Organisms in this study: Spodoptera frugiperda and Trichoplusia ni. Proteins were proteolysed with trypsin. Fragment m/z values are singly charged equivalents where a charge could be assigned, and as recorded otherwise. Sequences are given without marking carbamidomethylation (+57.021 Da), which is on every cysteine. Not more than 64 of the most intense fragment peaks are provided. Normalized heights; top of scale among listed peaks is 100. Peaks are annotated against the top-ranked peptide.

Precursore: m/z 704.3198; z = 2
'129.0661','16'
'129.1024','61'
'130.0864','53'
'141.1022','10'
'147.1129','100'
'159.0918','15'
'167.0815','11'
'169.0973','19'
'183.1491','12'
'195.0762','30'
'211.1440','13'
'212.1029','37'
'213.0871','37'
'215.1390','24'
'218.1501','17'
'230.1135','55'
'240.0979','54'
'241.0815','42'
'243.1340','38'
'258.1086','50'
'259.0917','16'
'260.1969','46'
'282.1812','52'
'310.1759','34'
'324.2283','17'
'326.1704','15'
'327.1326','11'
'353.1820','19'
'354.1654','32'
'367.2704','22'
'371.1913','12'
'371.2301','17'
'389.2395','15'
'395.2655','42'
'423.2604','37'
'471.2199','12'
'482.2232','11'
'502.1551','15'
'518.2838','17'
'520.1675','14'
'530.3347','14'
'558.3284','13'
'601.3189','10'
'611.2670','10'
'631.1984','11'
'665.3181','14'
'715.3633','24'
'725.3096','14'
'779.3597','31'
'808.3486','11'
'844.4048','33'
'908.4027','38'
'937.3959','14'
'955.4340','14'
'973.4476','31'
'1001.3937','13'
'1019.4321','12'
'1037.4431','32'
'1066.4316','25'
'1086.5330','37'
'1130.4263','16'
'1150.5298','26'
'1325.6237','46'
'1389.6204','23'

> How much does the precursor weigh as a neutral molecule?
It is 1406.625 Da, since (m/z − 1.00728) × 2 gives that value.

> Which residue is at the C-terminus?
K (lysine).

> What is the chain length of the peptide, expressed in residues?
It contains 11 residues.

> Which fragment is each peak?
147.1129,y1 +K
260.1969,y2 +I
389.2395,y3 +E
518.2838,y4 +E
665.3181,y5 +M[Oxidation]
779.3597,y6 +N
908.4027,y7 +E
1037.4431,y8 +E
1150.5298,y9 +L
258.1086,b2 +QE
371.1913,b3 +L
129.1024,y1-H2O
130.0864,y1-NH3
371.2301,y3-H2O
601.3189,y5-CH4SO
715.3633,y6-CH4SO
844.4048,y7-CH4SO
973.4476,y8-CH4SO
1019.4321,y8-H2O
1086.5330,y9-CH4SO
240.0979,b2-H2O
241.0815,b2-NH3
353.1820,b3-H2O
354.1654,b3-NH3
482.2232,b4-H2O
611.2670,b5-H2O
725.3096,b6-H2O
1001.3937,b8-H2O
1130.4263,b9-H2O
230.1135,a2
215.1390,internal EL-CO
243.1340,internal EL
259.0917,internal EE
520.1675,internal EENM[Oxidation]

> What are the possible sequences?
QELEENM[Oxidation]EEIK
Assignment confidence: 0.99
Other candidates: none

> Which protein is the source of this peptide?
Cohesin subunit SA-1 isoform X1 (LOC118272434, A0A2H1W7V1, Spodoptera frugiperda), residues 337 to 347; number of other genes with the same peptide: 1.